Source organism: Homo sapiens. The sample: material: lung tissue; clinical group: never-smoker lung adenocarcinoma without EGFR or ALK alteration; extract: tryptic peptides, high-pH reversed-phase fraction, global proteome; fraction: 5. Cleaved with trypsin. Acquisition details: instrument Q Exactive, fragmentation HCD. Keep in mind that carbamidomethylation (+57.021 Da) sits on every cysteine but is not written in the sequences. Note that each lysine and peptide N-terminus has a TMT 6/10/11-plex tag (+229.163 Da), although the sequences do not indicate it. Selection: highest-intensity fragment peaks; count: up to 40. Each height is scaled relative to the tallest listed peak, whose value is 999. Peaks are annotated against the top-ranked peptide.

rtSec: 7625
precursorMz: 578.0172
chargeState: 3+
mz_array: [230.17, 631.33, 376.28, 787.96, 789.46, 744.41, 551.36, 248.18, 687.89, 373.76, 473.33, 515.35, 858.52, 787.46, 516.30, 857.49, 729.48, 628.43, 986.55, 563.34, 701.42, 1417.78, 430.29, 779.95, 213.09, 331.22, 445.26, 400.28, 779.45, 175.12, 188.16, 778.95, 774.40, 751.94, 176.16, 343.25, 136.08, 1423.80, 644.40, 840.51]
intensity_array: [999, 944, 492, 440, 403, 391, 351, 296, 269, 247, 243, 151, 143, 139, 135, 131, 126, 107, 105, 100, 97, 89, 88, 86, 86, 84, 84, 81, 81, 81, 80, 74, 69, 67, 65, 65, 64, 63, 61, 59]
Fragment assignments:
ion	m/z
y1 +K	376.28
y4^2 +TLR	373.76
y7^2 +IIE	551.36
y9^2 +AD	644.40
y10^2 +N	701.42
b1 +T	331.22
b2 +N	445.26
b3 +A	516.30
b4 +D	631.33
b5 +I	744.41
b6 +I	857.49
y2-17	515.35
y3-17	628.43
y4-17	729.48
y5-17	858.52
cleaved tag	230.17
Ranking: {"TNADIIETLRK": "99%"}
Molecular formula: C70[13C]8H136N18[15N]2O23 | Calculated monoisotopic mass: 1731.0296 Da | Precursor mass error: +0.1 ppm | Share of listed intensity explained: 59% | Cleavages seen: 8 of 10 | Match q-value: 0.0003 | Order taken from the database: T8-R10